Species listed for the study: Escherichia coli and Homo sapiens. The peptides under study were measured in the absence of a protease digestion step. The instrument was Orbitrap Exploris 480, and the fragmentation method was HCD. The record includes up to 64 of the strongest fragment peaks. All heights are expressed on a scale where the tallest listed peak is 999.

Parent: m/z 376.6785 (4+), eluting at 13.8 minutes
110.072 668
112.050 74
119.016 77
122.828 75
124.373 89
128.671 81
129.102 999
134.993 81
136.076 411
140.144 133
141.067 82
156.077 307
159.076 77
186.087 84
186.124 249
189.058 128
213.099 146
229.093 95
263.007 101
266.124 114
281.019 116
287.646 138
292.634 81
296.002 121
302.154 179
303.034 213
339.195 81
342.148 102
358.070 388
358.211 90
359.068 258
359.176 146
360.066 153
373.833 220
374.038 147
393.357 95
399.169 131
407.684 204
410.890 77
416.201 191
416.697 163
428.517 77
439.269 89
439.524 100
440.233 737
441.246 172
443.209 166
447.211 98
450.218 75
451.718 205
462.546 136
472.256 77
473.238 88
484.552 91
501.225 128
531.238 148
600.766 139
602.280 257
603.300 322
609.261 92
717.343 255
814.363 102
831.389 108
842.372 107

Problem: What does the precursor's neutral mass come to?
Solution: M = (m/z − 1.00728) × 4 = 1502.685 Da.

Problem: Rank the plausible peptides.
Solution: TGKEDAANNYARGH [very strong]

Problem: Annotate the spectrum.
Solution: 110.072 -> imm H | 136.076 -> imm Y | 141.067 -> b2-H2O | 156.077 -> y1 | 159.076 -> b2 | 186.087 -> internal AN | 186.124 -> internal GK | 213.099 -> y2 | 229.093 -> internal NN | 266.124 -> b5++ | 292.634 -> b6-H2O++ | 302.154 -> y5++ | 359.176 -> y6++ | 407.684 -> y7-NH3++ | 416.201 -> y7++ | 440.233 -> y4 | 443.209 -> y8-NH3++ | 450.218 -> b13+++ | 451.718 -> y8++ | 531.238 -> b5 | 600.766 -> y11-NH3++ | 602.280 -> b6 | 603.300 -> y5 | 609.261 -> y11++ | 717.343 -> y6 | 814.363 -> y7-NH3 | 831.389 -> y7